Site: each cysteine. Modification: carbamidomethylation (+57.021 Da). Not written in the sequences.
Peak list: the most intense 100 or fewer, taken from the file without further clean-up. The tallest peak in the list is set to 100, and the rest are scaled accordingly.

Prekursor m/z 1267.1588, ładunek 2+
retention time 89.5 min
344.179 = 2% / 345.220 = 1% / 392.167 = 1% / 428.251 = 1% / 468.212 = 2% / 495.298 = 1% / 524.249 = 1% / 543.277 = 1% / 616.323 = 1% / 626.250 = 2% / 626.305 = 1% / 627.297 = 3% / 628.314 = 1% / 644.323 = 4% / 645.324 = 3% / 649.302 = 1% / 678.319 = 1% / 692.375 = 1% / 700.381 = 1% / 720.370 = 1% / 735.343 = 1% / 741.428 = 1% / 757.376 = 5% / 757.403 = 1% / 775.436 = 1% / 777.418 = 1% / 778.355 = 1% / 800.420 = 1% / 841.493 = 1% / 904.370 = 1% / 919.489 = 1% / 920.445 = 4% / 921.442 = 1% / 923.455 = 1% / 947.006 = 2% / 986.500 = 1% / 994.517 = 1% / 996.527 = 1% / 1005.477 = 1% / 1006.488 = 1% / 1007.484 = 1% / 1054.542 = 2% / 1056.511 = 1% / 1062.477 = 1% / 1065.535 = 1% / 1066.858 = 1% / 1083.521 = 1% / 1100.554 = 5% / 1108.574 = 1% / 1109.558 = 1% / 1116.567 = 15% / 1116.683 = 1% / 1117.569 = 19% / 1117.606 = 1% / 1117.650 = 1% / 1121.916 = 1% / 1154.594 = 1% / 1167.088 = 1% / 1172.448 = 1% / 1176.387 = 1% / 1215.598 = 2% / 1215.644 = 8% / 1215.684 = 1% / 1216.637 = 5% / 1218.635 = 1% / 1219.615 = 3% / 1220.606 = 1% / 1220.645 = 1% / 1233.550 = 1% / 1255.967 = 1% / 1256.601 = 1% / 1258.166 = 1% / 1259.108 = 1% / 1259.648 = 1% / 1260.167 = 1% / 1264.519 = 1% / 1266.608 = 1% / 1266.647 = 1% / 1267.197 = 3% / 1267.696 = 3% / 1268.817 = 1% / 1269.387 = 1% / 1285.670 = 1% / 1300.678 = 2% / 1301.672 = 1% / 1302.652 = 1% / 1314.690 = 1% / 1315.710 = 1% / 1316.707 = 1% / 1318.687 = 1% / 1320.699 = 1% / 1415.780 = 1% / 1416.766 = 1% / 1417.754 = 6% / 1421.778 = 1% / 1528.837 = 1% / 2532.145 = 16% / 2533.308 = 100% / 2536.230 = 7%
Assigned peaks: 345.220: y3 +GLR; 757.376: y7; 920.445: y8 +Y; 1116.567: y10 +PV; 1215.644: y11 +V; 1314.690: y12 +V; 1528.837: y14 +IT; 428.251: b4; 543.277: b5 +D; 644.323: b6 +T; 1005.477: b9 +PYT; 1219.615: b11 +IT; 1318.687: b12 +V; 1417.754: b13 +V; 626.305: b6-18; 627.297: b6-17; 1100.554: b10-18; 1300.678: b12-18; 1258.166: precursor-18^2+; 2533.308: precursor; 645.324: b6 M+1; 921.442: y8 M+1; 1006.488: b9 M+1; 1117.569: y10 M+1; 1216.637: y11 M+1; 1301.672: b12-18 M+1
Match: NLLSDTPYTITVVPVYPEGEGLR
ID confidence: 90%
Runners-up: none close
PTMs: none; Chemical formula: C115H181N27O37; Monoisotopic mass: 2532.3112 Da; Precursor error: -3.2 ppm; Explained intensity: 67%; Bond coverage: 10 of 22; Measured neutral mass: 2532.303 Da; Residues the ladder does not order: N1-S4, P7-T9, I10-T11, P14-V15, P17-E20, G21-R23

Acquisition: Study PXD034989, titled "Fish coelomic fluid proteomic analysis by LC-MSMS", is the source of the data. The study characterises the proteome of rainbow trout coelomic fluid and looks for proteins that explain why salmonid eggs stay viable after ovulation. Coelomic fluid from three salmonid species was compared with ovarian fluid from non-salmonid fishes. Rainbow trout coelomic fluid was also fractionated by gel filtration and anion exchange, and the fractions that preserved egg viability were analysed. Cleavage enzyme: trypsin. Tandem mass spectra were obtained on timsTOF Pro.